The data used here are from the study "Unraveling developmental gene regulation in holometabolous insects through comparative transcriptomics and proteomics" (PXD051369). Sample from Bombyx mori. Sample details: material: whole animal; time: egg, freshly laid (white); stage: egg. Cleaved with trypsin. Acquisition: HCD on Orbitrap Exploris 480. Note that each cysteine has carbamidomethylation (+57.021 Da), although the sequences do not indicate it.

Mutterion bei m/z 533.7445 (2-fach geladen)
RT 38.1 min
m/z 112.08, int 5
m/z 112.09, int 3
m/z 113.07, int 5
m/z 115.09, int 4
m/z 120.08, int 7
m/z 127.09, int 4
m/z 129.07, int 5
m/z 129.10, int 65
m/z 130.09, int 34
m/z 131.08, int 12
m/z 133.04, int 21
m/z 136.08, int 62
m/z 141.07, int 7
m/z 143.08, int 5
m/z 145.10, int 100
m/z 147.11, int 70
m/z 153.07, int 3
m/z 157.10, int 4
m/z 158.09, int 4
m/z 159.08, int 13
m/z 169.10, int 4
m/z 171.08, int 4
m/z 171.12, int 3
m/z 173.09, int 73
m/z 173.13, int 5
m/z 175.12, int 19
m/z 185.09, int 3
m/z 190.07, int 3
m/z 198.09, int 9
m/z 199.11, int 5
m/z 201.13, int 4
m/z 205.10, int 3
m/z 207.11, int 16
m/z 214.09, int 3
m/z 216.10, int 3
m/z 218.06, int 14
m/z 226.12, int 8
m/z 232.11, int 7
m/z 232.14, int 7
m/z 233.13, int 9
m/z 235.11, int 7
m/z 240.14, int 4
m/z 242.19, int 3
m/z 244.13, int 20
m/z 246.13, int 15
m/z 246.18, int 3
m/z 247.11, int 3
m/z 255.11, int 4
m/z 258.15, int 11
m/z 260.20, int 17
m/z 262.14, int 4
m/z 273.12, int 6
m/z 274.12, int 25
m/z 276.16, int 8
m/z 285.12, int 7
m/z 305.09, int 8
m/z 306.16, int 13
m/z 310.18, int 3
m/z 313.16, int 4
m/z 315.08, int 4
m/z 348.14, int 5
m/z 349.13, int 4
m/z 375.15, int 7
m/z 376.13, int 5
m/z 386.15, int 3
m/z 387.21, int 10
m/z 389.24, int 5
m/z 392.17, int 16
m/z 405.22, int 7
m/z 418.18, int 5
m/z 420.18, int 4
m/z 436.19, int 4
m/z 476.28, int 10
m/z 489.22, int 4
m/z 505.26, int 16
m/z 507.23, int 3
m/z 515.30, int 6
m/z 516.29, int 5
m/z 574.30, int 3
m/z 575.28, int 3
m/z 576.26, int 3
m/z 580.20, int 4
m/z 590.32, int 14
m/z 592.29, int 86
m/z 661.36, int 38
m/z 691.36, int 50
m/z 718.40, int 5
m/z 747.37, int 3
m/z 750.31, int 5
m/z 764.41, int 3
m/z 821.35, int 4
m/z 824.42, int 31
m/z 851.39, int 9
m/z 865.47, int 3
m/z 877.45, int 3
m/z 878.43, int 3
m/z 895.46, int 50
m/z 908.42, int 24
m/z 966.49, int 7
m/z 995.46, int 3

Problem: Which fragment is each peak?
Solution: 175.12 (y1+ +R) | 232.14 (y2+ +G) | 392.17 (y3+ +C) | 505.26 (y4+ +I) | 592.29 (y5+ +S) | 691.36 (y6+ +V) | 851.39 (y7+ +C) | 908.42 (y8+ +G) | 159.08 (b2+ +AS) | 216.10 (b3+ +G) | 376.13 (b4+ +C) | 158.09 (y1-NH3+) | 375.15 (y3-NH3+) | 489.22 (y9-H2O++) | 141.07 (b2-H2O+) | 198.09 (b3-H2O+) | 131.08 (a2+) | 348.14 (a4+) | 305.09 (int. SGC) | 418.18 (int. SICG) | 112.09 (imm. R-NH3) | 133.04 (imm. C(cam))

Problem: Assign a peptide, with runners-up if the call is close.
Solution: ASGCVSICGR [0.99]

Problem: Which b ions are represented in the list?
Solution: b2, b3 and b4.

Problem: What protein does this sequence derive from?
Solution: Chorion class high-cysteine HCA protein 12 (P05687), residues 77 to 86; it is shared, with other genes numbering 30.